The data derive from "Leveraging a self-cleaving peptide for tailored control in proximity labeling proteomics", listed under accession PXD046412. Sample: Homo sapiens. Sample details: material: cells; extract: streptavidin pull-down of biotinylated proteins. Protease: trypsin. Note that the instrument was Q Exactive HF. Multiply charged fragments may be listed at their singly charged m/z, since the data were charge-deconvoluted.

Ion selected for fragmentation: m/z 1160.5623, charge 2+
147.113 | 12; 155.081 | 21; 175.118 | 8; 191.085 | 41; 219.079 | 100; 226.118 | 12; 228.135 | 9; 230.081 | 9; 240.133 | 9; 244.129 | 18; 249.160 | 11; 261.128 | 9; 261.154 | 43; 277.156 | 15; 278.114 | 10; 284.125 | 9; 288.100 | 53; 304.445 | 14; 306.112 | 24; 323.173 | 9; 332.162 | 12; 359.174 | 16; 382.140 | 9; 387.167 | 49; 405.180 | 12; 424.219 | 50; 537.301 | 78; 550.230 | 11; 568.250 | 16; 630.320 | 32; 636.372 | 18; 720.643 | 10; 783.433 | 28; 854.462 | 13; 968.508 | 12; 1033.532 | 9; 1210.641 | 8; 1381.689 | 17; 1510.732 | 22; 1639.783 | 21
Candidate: M(+15.99)ASVYLEEGNLENAFVLYNK
Probability correct: 0.99
Competing matches: n/a
Modified residues: oxidation on M1; Elemental formula: C104H158N24O34S; Calculated mass: 2319.1093 Da; Precursor mass error: +0.3 ppm; Bond coverage: 16 of 19; Source protein: AMSH-like protease (STAMBPL1, Q96FJ0); Position in protein: 61-80; Organism: Homo sapiens; Stretches of unproven order: M1-A2, G9-N10, L11-E12
Fragment ions:
147.113 | 12 = y1; 155.081 | 21 = b2-CH4SO; 175.118 | 8 = ?; 191.085 | 41 = a2; 219.079 | 100 = b2; 226.118 | 12 = ?; 228.135 | 9 = internal NL; 230.081 | 9 = ?; 240.133 | 9 = ?; 244.129 | 18 = y2-NH3; 249.160 | 11 = internal YL-CO; 261.128 | 9 = ?; 261.154 | 43 = y2; 277.156 | 15 = internal YL; 278.114 | 10 = a3; 284.125 | 9 = ?; 288.100 | 53 = b3-H2O; 304.445 | 14 = ?; 306.112 | 24 = b3; 323.173 | 9 = ?; 332.162 | 12 = ?; 359.174 | 16 = ?; 382.140 | 9 = ?; 387.167 | 49 = b4-H2O; 405.180 | 12 = b4; 424.219 | 50 = y3; 537.301 | 78 = y4; 550.230 | 11 = b5-H2O; 568.250 | 16 = b5; 630.320 | 32 = ?; 636.372 | 18 = y5; 720.643 | 10 = ?; 783.433 | 28 = y6; 854.462 | 13 = y7; 968.508 | 12 = y8; 1033.532 | 9 = ?; 1210.641 | 8 = y10; 1381.689 | 17 = y12; 1510.732 | 22 = y13; 1639.783 | 21 = y14